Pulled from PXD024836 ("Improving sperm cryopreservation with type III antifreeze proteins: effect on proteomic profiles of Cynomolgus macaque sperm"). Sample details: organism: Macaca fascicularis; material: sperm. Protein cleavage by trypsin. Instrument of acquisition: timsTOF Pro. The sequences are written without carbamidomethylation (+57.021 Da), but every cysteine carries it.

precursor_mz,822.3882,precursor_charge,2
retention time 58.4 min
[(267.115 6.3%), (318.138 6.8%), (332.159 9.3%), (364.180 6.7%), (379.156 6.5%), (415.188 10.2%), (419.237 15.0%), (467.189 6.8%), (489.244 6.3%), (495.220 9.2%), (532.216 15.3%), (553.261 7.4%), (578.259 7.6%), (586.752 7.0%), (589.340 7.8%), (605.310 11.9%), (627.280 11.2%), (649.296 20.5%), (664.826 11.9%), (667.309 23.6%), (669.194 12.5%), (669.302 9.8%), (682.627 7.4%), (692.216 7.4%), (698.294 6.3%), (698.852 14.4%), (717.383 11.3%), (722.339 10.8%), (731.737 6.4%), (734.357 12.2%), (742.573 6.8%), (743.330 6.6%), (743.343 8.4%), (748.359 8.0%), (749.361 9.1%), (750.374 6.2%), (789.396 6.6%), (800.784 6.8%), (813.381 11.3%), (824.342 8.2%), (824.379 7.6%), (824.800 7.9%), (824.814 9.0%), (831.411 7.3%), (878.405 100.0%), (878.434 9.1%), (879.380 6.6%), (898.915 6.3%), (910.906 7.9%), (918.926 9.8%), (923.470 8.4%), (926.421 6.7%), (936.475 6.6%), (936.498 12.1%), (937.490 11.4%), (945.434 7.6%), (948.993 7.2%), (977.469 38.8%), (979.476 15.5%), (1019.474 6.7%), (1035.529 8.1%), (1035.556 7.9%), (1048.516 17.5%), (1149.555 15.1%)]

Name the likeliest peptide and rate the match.
TVMYTAVGSEWRPF [99%]

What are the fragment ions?
332.159 -> b3; 419.237 -> y3; 467.189 -> int(MYTA); 489.244 -> y8++; 495.220 -> b4; 578.259 -> b5-H2O; 605.310 -> y4; 649.296 -> b6-H2O; 667.309 -> b6; 722.339 -> y12++; 734.357 -> y5; 748.359 -> b7-H2O; 813.381 -> p-H2O++; 878.405 -> y7; 977.469 -> y8; 1048.516 -> y9; 1149.555 -> y10

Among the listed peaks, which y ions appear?
y3, y4, y5, y7, y8, y9, y10 and y12.

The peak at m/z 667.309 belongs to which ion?
The identity of the m/z 667.309 peak is b6: the first 6 residues (TVMYTA), charge 1+.

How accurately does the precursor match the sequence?
Taking 822.3980 as the calculated m/z, the error equals -11.9 ppm.